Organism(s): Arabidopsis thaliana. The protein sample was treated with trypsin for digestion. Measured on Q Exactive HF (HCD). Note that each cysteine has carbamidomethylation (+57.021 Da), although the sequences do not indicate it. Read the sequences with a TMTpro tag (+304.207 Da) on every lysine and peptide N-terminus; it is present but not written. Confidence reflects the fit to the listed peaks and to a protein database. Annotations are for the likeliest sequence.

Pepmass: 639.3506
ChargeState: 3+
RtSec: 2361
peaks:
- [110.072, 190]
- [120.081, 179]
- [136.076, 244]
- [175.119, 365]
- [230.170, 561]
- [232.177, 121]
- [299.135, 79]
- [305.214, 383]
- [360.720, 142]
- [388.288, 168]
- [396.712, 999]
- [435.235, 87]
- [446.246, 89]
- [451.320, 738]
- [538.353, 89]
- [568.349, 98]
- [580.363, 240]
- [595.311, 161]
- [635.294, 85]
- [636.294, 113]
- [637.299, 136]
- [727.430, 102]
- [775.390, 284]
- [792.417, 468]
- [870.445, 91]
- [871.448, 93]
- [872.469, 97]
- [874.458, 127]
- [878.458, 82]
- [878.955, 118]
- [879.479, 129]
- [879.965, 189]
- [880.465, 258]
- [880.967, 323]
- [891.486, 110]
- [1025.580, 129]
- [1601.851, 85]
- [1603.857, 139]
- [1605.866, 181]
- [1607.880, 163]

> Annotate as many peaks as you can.
m/z 120.081: immonium F
m/z 299.135: internal PSN
m/z 305.214: cleaved tag
m/z 396.712: b4++
m/z 446.246: b5++
m/z 451.320: y1
m/z 580.363: y2
m/z 595.311: b8++
m/z 727.430: y3
m/z 775.390: b4-NH3
m/z 792.417: b4
m/z 874.458: b5-NH3
m/z 891.486: b5

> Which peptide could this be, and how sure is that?
SREDVPSNFEK - confident, 99%

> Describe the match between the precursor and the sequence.
Since the calculated m/z is 639.3505, the error works out to +0.2 ppm.